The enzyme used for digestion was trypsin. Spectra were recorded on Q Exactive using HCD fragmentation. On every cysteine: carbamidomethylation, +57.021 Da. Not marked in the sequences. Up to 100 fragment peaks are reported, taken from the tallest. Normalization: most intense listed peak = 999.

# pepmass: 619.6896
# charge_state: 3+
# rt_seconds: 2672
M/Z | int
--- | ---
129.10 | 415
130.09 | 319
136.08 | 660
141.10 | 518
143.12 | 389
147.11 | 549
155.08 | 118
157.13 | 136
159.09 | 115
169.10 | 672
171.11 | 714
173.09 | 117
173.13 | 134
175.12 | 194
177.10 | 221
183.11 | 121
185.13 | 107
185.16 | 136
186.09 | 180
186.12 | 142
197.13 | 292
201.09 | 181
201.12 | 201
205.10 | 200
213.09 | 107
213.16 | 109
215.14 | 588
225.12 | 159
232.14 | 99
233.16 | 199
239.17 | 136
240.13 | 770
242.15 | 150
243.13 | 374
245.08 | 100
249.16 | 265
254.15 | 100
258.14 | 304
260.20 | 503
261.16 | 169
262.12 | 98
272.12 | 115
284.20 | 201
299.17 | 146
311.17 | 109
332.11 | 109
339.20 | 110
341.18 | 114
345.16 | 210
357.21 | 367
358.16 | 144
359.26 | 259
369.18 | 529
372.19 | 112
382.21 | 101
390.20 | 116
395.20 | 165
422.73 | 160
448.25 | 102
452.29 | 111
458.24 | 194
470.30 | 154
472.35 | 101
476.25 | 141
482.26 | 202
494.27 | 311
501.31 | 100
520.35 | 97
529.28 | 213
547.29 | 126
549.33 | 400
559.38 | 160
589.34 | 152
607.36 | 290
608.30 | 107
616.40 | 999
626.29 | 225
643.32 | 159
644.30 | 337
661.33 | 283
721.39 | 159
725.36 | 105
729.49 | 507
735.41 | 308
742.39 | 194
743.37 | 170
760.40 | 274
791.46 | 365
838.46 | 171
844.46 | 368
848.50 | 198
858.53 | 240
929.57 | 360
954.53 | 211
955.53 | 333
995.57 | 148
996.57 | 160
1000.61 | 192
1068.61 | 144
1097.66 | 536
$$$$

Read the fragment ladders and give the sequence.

Charge 3+ and m/z 619.6896 put the neutral mass of the precursor at 1856.047 Da.

The y series goes from the C-terminus, and its starting value is water plus a proton (19.018):
y1 147.11: +128.09 = K
y2 260.20: +113.09 = L/I
y3 359.26: +99.06 = V
y4 472.35: +113.09 = L/I
y5 559.38: +87.03 = S
y6 616.40: +57.02 = G
y7 729.49: +113.09 = L/I
y8 858.53: +129.04 = E
y9 929.57: +71.04 = A
y10 1000.61: +71.04 = A
y11 1097.66: +97.05 = P
Gap between the last y ion and the whole peptide (MH+): 759.39 = a stretch that the mass alone does not identify

b series, N-terminal end first, starting from the mass of a proton (1.007):
b2 205.10: +204.09 = possibly F + G
b3 262.12: +57.02 = G
b5 476.25: +214.13 = possibly L/I + T
b6 547.29: +71.04 = A
b7 661.33: +114.04 = N
b8 760.40: +99.07 = V

These singly charged ions give only part of the sequence: <gap 204.09>G<gap 214.13>ANVPAAELGSLVLK. L is written for L/I.

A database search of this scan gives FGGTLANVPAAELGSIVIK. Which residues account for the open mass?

FG weighs 204.090, for the gap of 204.09.
TL weighs 214.132, for the gap of 214.13.
Calculated mass 1856.041 Da; observed 1856.047 Da.

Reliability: 99%
Marked peaks: 147.11 is y1, 260.20 is y2, 359.26 is y3, 472.35 is y4, 559.38 is y5, 616.40 is y6, 729.49 is y7, 858.53 is y8, 929.57 is y9, 1000.61 is y10, 1097.66 is y11, 549.33 is y11++, 205.10 is b2, 262.12 is b3, 476.25 is b5, 547.29 is b6, 661.33 is b7, 760.40 is b8, 129.10 is y1-H2O, 130.09 is y1-NH3, 345.16 is b4-H2O, 458.24 is b5-H2O, 529.28 is b6-H2O, 643.32 is b7-H2O, 644.30 is b7-NH3, 742.39 is b8-H2O, 743.37 is b8-NH3, 177.10 is a2, 448.25 is a5, 240.13 is int PAA, 258.14 is int LGS, 272.12 is int AAE, 299.17 is int LAN, 311.17 is int NVP, 339.20 is int VPAA, 357.21 is int GSIV, 369.18 is int PAAE, 382.21 is int ANVP, 482.26 is int PAAEL
Probably co-isolated: ELFLQIVYGR (2+), giving 175.12 is y1, 232.14 is y2, 243.13 is b2, 390.20 is b3, 395.20 is y3, 494.27 is y4, 607.36 is y5, 735.41 is y6, 848.50 is y7, 995.57 is y8